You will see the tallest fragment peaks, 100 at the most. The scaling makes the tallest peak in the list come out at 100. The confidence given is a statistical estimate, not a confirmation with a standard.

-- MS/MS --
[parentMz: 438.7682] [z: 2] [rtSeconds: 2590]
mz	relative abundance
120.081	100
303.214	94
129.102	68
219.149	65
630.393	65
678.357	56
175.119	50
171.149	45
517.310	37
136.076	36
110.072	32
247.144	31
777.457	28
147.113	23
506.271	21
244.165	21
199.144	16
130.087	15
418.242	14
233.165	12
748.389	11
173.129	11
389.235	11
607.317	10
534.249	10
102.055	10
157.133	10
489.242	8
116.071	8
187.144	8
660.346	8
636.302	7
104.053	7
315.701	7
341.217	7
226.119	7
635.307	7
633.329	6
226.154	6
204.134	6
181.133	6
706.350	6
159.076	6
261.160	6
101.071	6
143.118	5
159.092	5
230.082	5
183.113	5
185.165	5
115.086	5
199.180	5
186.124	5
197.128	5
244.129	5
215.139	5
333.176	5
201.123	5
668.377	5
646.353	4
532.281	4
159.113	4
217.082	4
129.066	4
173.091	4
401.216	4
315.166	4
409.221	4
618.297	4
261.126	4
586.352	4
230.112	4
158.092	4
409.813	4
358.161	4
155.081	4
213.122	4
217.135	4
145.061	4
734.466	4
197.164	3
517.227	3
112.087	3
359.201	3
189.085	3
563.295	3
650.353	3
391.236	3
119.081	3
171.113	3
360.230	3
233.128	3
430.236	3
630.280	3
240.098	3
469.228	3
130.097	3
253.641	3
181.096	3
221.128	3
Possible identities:
1. VFIVDKR [99%]
Chemical formula: C41H69N11O10; Calculated monoisotopic mass: 875.5229 Da; Error: -1.2 ppm; Backbone bonds with an ion: 6 of 6; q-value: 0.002; Precursor neutral mass: 875.522 Da; Stretches of unproven order: none
Assignments: 112.087 = imm(R-NH3), 120.081 = imm(F), 158.092 = y1-NH3, 175.119 = y1, 219.149 = a2, 233.165 = int(FI-CO), 244.129 = int(DK), 247.144 = b2, 261.160 = int(FI), 303.214 = y2, 315.701 = y5++, 360.230 = b3, 389.235 = y6++, 401.216 = y3-NH3, 418.242 = y3, 517.310 = y4, 630.393 = y5, 777.457 = y6

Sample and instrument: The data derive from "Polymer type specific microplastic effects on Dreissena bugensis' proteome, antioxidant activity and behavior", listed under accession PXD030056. Sample organism: Dreissena rostriformis bugensis. The sample: material: digestive gland. Proteins were cut into peptides with trypsin. The instrument used was Q Exactive HF-X.